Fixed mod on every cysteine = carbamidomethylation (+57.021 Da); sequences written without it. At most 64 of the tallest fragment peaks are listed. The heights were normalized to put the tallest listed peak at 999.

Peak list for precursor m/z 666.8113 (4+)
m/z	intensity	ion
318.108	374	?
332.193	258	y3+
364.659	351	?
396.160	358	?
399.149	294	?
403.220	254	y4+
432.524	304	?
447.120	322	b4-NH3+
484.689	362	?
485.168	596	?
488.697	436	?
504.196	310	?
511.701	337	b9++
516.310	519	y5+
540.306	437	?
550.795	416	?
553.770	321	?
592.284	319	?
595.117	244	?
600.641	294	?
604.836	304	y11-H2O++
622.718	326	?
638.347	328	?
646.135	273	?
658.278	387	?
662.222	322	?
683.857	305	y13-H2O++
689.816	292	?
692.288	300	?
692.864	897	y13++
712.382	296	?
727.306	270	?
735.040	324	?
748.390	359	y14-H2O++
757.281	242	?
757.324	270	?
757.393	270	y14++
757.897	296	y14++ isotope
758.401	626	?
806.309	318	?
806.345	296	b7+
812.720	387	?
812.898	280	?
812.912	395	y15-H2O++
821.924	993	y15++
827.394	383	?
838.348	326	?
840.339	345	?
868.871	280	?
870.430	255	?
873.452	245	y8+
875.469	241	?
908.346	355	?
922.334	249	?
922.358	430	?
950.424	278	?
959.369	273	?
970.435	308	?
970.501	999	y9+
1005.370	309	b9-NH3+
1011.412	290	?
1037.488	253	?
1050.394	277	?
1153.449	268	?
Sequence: DNSM[Oxidation]KVDDTEEASQKPEDILAQGK
Conf.: strong, 90%
Mods: oxidation on M4 | Elemental formula: C108H178N30O46S | Precursor mass error: -2.7 ppm | Bonds covered: 9 of 23 | Protein: Cilia- and flagella-associated protein 251 (Cfap251, E9Q743) | Observed mass: 2663.216 Da

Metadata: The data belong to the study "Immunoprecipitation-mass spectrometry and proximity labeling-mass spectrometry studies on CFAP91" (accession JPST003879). Source species: Mus musculus. Sample conditions: method: nanoLC-MS/MS, timsTOF Pro. Proteins were subjected to digestion with trypsin.